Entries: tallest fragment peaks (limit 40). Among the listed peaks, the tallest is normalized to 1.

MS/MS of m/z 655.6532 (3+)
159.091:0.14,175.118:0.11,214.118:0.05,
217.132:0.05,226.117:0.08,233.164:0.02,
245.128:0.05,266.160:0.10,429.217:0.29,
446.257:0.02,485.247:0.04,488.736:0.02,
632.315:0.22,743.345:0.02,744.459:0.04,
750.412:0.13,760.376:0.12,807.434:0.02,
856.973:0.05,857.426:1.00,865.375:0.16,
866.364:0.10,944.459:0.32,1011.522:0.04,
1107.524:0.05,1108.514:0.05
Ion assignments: y(1) +R 175.12; y(3) +YF 485.25; y(4) +F 632.32; y(5) +Q 760.38; y(6) +P 857.43; y(6)++ 429.22; y(7) +S 944.46; y(8) +Y 1107.52; b(2) +HK 266.16; b(9) 1108.51; y(5)-NH3 743.35; internal-PF-CO 217.13; internal-PQ 226.12; internal-PF 245.13
Assignment: HKPFFSNYSPQFYFR
Confidence in the match: near certain
Modified residues: none
Monoisotopic mass: 1963.9370 Da
Share of listed intensity explained: 76%
Bond coverage: 8 of 14
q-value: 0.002
Observed mass: 1963.938 Da
Order taken from the database: H1-K2, P3-N7, Y13-F14

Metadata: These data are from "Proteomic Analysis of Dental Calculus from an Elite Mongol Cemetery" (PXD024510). Dental calculus demineralised and proteins extracted by SP3 modified for calculus, trypsin digestion; nanoLC on C18 HSS T3 column, Q Exactive or Q Exactive HF, data-dependent top-12 HCD. Recorded for this sample: organism: Homo sapiens; material: dental calculus (archaeological); extract: SP3 protein extraction, trypsin digest. The protease used was trypsin.